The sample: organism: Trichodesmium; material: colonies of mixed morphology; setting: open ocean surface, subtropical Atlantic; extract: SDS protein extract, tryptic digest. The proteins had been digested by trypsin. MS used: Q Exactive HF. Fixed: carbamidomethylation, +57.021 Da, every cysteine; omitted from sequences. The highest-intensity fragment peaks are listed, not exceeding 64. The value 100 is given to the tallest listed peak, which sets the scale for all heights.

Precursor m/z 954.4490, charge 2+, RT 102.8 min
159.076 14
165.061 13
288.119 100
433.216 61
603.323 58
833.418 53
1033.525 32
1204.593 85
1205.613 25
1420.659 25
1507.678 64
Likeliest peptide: TGEISSEGNSITEGIGNSR
Conf.: 0.99
Alternative assignments: n/a
Modified residues: none | Chemical formula: C75H126N24O34 | Precursor error: -1.8 ppm | Bonds covered: 9 of 18 | Residues whose order the peaks leave open: T1-G2, S6-E7, G8-N9, S10-I11, T12-E13, G14-I15, G16-R19
Annotated peaks:
433.216  y(4)
603.323  y(6)
833.418  y(8)
1033.525  y(10)
1204.593  y(12)
1420.659  y(14)
1507.678  y(15)
159.076  b(2)
288.119  b(3)